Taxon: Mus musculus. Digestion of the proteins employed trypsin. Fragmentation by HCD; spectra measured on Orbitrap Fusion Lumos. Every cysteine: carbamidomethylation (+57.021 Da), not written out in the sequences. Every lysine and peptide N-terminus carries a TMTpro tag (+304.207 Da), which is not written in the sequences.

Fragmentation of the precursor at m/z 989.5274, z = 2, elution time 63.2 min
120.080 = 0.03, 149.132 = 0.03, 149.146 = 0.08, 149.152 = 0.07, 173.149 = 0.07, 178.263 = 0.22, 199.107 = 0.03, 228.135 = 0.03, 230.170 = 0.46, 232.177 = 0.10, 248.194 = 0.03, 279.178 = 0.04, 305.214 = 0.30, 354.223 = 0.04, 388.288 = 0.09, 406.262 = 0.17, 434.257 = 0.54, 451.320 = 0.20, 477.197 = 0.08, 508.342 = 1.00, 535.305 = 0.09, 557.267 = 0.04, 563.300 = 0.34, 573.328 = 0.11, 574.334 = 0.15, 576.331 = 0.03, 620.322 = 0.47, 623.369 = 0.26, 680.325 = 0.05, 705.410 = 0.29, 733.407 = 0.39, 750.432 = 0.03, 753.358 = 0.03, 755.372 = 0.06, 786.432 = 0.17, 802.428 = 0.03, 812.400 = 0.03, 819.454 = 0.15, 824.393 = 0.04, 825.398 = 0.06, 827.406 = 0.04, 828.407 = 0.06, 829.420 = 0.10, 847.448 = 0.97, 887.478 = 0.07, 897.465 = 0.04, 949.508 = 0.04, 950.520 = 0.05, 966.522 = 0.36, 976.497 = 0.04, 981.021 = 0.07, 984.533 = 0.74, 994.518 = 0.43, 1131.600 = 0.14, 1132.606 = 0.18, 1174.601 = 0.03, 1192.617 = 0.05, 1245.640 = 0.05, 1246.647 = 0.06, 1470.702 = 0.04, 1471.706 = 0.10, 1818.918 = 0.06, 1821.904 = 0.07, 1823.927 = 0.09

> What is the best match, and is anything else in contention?
1) EEGLNFPTYDGK	99%

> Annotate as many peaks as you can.
508.342 y2, 847.448 b5, 984.533 y6, 434.257 b1, 620.322 b3, 994.518 b6, 733.407 b4, 966.522 y6-18, 563.300 b2, 305.214 intact tag, 705.410 a4, 623.369 y3, 451.320 y1, 1132.606 y7+i, 406.262 a1, 786.432 y4, 819.454 a5, 1131.600 y7, 535.305 a2, 477.197 internal PTYD, 887.478 y5, 1246.647 y8+i, 1245.640 y8, 1192.617 b8, 1470.702 b10, 120.080 Imm-F, 199.107 internal PT, 228.135 internal LN, 1174.601 b8-18

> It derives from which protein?
Calsequestrin-2 (Casq2, O09161), residues 20 to 31.

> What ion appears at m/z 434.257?
m/z 434.257 is assigned as b1, that is, the first residue (E), charge 1+.

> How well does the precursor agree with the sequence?
The error is +3.1 ppm, given a calculated m/z of 989.5243.

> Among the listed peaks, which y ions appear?
y1, y2, y3, y4, y5, y6, y7 and y8.